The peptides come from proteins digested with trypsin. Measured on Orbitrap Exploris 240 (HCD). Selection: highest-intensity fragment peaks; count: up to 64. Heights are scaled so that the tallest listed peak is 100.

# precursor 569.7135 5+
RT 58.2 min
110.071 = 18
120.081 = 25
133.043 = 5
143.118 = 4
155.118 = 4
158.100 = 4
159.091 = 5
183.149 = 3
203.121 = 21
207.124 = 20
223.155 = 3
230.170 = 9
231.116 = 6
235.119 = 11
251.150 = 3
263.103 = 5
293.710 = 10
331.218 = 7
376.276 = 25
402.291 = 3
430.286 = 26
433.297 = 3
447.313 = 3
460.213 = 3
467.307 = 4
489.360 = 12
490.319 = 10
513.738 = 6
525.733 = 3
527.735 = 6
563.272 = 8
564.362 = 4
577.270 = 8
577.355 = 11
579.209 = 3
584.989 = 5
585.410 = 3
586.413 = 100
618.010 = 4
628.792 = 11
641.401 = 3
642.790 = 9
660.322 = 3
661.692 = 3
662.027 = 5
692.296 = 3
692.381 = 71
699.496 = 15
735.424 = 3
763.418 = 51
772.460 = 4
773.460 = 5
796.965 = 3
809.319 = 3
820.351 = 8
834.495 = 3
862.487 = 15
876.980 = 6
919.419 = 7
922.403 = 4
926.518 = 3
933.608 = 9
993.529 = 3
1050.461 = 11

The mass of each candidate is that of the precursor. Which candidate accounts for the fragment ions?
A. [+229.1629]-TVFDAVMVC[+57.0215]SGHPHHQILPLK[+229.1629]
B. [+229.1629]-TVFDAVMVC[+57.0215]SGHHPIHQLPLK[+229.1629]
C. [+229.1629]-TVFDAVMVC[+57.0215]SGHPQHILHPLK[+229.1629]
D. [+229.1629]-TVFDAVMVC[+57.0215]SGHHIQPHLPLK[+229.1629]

Answer: D

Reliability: secure, 99%
Annotation: imm(H) at 110.071, imm(F) at 120.081, imm(C(cam)) at 133.043, int VM-CO at 203.121, int PH-CO at 207.124, int HI-CO at 223.155, whole tag at 230.170, int VM at 231.116, int PH at 235.119, int HI at 251.150, int FD at 263.103, y3++ at 293.710, b1 at 331.218, y1 at 376.276, a2 at 402.291, b2 at 430.286, y6++ at 467.307, y2 at 489.360, b3 at 577.355, y13+++ at 584.989, y3 at 586.413, y14+++ at 618.010, y15+++ at 661.692, y15+++ isotope at 662.027, b4 at 692.381, y4 at 699.496, a5 at 735.424, b5 at 763.418, y12++ at 796.965, a6 at 834.495, b6 at 862.487, y13++ at 876.980, y14++ at 926.518, y6 at 933.608, b7 at 993.529